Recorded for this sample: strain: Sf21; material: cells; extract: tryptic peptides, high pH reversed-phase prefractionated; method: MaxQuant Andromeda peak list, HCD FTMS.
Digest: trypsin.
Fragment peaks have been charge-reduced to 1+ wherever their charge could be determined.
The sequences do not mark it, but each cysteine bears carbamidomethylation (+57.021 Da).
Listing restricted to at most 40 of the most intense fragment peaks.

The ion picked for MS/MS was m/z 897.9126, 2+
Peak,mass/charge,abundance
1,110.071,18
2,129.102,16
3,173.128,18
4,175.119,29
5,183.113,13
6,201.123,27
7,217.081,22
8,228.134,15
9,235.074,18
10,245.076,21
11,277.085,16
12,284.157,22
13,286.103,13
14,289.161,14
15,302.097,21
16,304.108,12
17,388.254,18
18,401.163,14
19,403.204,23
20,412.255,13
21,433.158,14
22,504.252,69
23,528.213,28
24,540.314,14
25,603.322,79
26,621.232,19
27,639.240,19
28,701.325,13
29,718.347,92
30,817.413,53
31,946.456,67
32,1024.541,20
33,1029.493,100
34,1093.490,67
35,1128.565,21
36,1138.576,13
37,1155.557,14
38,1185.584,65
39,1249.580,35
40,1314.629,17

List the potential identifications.
1) ISTDEGVM[Oxidation]EVDVTNNR (prob. 99%)

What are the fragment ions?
[(175.119, "y1"), (289.161, "y2"), (403.204, "y3"), (504.252, "y4"), (603.322, "y5"), (718.347, "y6"), (817.413, "y7"), (946.456, "y8"), (1093.490, "y9"), (1249.580, "y11"), (201.123, "b2"), (701.325, "y6-NH3"), (1029.493, "y9-CH4SO"), (1128.565, "y10-CH4SO"), (1185.584, "y11-CH4SO"), (1314.629, "y12-CH4SO"), (183.113, "b2-H2O"), (284.157, "b3-H2O"), (173.128, "a2"), (217.081, "internal-TD"), (245.076, "internal-DE"), (277.085, "internal-M[Oxidation]E"), (302.097, "internal-DEG"), (401.163, "internal-DEGV"), (433.158, "internal-STDE")]

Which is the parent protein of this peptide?
SFRICE_009896 (SFRICE_009896, A0A2H1WXX7, Spodoptera frugiperda), residues 586 to 601.

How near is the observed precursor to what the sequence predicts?
m/z calculated: 897.9124. Resulting error: +0.3 ppm.

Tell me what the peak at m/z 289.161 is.
That's y2 at m/z 289.161, in other words the last 2 residues (NR), charge 1+.